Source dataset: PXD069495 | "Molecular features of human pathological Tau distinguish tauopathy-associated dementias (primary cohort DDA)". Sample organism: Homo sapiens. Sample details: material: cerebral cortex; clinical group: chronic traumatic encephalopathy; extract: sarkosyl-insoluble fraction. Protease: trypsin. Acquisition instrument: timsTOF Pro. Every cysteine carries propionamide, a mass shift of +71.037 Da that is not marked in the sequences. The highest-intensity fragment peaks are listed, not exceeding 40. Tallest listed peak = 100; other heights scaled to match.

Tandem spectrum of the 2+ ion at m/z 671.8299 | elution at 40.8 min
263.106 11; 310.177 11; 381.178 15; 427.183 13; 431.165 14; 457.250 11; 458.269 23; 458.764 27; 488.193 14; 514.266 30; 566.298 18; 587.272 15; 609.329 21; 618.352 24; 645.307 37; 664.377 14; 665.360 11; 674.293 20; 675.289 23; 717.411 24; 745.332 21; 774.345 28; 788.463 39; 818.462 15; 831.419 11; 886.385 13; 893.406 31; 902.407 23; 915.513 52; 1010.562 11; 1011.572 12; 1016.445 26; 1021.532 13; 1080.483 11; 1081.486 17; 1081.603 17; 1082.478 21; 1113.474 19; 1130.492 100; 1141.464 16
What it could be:
  VINNQEMGFYK - firm
Chemical formula: C60H91N15O18S | Mass error: +4.9 ppm | Explained intensity: 33% | Cleavages seen: 8 of 10 | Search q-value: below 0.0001 | Residues whose order the peaks leave open: V1-I2, Y10-K11
Peak identities: 310.18 -> y2, 457.25 -> y3, 514.27 -> y4, 645.31 -> y5, 774.35 -> y6, 902.41 -> y7, 1016.45 -> y8, 1113.47 -> y9-NH3, 1130.49 -> y9